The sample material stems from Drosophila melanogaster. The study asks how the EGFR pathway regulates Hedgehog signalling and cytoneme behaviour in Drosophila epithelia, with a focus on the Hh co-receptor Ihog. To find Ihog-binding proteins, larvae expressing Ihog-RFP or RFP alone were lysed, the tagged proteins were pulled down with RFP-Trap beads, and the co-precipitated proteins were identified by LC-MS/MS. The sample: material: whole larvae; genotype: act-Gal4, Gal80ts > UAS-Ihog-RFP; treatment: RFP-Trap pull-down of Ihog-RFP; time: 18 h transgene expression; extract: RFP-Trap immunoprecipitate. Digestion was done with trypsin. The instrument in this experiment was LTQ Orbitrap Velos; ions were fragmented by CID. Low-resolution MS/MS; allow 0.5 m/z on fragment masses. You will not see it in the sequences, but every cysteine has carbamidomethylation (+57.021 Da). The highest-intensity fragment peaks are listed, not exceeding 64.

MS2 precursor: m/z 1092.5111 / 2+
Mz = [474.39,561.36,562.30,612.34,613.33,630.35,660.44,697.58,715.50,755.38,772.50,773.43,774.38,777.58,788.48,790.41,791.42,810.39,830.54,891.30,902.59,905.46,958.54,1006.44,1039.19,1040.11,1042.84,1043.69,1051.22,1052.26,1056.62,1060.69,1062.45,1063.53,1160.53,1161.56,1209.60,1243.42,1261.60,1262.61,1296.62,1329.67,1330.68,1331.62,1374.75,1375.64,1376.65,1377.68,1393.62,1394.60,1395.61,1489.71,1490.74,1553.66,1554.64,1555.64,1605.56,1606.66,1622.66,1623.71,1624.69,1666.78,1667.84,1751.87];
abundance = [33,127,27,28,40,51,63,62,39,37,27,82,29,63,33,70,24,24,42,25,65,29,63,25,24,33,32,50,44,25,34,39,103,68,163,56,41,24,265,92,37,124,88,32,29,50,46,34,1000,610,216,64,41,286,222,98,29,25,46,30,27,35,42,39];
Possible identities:
- AFTIDM(ox)DITSDQDQDAIIR [fairly high, 90%]
Modifications: oxidation on M6; Elemental formula: C91H146N24O36S; Precursor mass error: +1.1 ppm; Bonds covered: 8 of 18; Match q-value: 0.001; Protein: Fat-body protein 1 (Fbp1, Q04691); Neutral mass: 2183.008 Da; Stretches of unproven order: A1-I4, D5-M6, S10-D11, Q14-R19
Annotated peaks: 1261.60 -> y11; 1160.53 -> y10; 1262.61 -> y11 iso1; 1489.71 -> y13; 958.54 -> y8; 1161.56 -> y10 iso1; 830.54 -> y7; 1490.74 -> y13 iso1; 715.50 -> y6; 1751.87 -> y15; 1374.75 -> y12; 905.46 -> b8-H2O; 1006.44 -> b9-H2O; 810.39 -> b7